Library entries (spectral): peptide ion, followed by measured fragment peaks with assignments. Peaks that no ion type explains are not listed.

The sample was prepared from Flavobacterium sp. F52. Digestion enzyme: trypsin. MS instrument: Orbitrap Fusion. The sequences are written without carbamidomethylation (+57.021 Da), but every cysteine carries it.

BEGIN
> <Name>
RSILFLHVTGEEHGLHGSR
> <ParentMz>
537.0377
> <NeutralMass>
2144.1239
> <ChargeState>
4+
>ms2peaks
319.172/15(y3) 382.201/12(y7(2+)) 434.261/29(b7(2+))
439.205/7(y4-NH3) 453.285/5(b4-NH3) 456.229/32(y4)
470.304/21(b4) 472.560/24(y13(3+)) 483.801/10(b8(2+))
502.731/8(y9-NH3(2+)) 507.271/6(b13(3+)) 510.256/5(y14(3+))
526.277/12(b14(3+)) 532.785/16(p-NH3(4+)) 534.322/6(b9(2+))
539.751/15(y10(2+)) 569.315/18(y5) 581.273/10(y11-H2O(2+))
589.382/14(a5) 590.276/85(y11(2+)) 617.371/51(b5)
626.336/72(y6) 630.807/12(y12-H2O(2+)) 639.811/24(y12(2+))
691.872/11(b12(2+)) 702.465/55(a6) 708.339/15(y13(2+))
730.458/100(b6) 763.394/24(y7) 788.916/5(b14(2+))
867.514/9(b7) 1179.548/6(y11)
END
Estimated probability: 99%

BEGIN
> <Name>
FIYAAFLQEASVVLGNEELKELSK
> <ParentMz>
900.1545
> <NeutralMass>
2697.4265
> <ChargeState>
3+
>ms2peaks
233.164/17(a2) 242.147/15(internal-LQ) 261.162/26(b2)
329.144/18(internal-QEA) 424.225/28(b3) 453.212/52(internal-YAAF)
476.268/18(y4) 495.263/47(b4) 545.302/19(y9(2+))
566.291/54(b5) 679.879/20(y12(2+)) 695.342/18(b6-H2O)
713.366/12(b6) 729.401/19(y13(2+)) 808.436/34(y15(2+))
872.964/29(y16(2+)) 928.500/21(y17-NH3(2+)) 936.998/70(y17(2+))
993.539/37(y18(2+)) 994.043/54(y18(2+) iso1) 1067.069/44(y19(2+))
1067.572/78(y19(2+) iso1) 1102.590/68(y20(2+)) 1138.103/31(y21(2+))
1138.609/50(y21(2+) iso1) 1146.603/27(y10) 1219.640/100(y22(2+))
END
Estimated probability: 90%

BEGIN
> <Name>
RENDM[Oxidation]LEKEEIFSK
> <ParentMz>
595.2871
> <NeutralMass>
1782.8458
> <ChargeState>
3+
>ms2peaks
234.146/7(y2) 381.212/15(y3) 440.737/10(y7(2+))
498.199/4(b4-NH3) 515.217/21(b4) 573.954/100(p-CH4SO(3+))
589.283/22(p-H2O(3+)) 598.257/9(b5-CH4SO) 635.316/5(y10(2+))
637.278/5(b10-NH3(2+)) 645.781/16(b10(2+)) 646.285/18(b10(2+) iso1)
662.261/15(b5) 702.320/11(b11(2+)) 702.822/14(b11(2+) iso1)
747.343/5(a6) 752.387/10(y6) 775.341/7(b6)
819.374/9(b13(2+)) 880.468/19(y7) 904.380/7(b7)
1009.507/4(y8)
END
Estimated probability: 99%

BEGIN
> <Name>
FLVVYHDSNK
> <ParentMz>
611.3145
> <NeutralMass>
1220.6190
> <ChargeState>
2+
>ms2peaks
233.167/23(a2) 244.131/6(y2-NH3) 253.093/6(internal-HD)
261.160/45(b2) 348.187/8(y3) 360.228/20(b3)
382.172/7(y6(2+)) 416.159/4(internal-YHD) 431.704/13(y7(2+))
463.214/13(y4) 481.240/40(b8(2+)) 537.782/12(y9(2+))
583.248/10(y5-NH3) 600.271/67(y5) 602.305/9(p-H2O(2+))
745.322/6(y6-H2O) 746.309/12(y6-NH3) 763.334/97(y6)
845.377/13(y7-NH3) 862.400/100(y7) 943.453/7(b8-H2O)
944.458/9(y8-NH3) 961.471/97(b8) 1074.559/9(y9)
END
Estimated probability: 99%